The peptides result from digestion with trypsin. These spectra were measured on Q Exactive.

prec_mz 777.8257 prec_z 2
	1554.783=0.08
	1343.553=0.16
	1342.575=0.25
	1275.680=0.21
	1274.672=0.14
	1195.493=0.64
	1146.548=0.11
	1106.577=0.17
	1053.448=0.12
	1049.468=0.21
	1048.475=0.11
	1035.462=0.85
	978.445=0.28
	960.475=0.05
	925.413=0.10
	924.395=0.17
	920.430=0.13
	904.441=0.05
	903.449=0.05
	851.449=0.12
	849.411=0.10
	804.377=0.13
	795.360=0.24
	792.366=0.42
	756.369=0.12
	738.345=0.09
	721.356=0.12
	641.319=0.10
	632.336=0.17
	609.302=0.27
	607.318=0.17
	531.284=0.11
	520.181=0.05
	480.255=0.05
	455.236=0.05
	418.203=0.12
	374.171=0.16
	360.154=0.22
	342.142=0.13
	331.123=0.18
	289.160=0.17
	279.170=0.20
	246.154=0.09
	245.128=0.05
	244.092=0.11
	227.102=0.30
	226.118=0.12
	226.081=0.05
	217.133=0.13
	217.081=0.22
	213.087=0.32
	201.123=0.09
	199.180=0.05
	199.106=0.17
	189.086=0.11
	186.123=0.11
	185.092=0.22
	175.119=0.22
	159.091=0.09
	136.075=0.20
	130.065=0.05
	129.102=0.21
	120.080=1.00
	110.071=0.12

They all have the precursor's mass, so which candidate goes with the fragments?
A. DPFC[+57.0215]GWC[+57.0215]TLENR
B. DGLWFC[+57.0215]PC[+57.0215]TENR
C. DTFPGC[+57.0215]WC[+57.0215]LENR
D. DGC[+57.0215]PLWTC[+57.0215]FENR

(A)
Ion matches (b and y): 13 for A, 3 for B, 5 for C and 3 for D.

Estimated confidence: 0.99
Ion assignments: [(120.08, "Imm-F"), (159.09, "Imm-W"), (175.12, "y1"), (185.09, "a2"), (213.09, "b2"), (217.13, "PF-CO internal"), (226.08, "EN-H2O internal"), (244.09, "EN internal"), (245.13, "PF internal"), (289.16, "y2"), (342.14, "b3-H2O"), (360.15, "b3"), (418.20, "y3"), (520.18, "b4"), (531.28, "y4"), (632.34, "y5"), (792.37, "y6"), (978.45, "y7"), (1035.46, "y8"), (1195.49, "y9"), (1342.58, "y10")]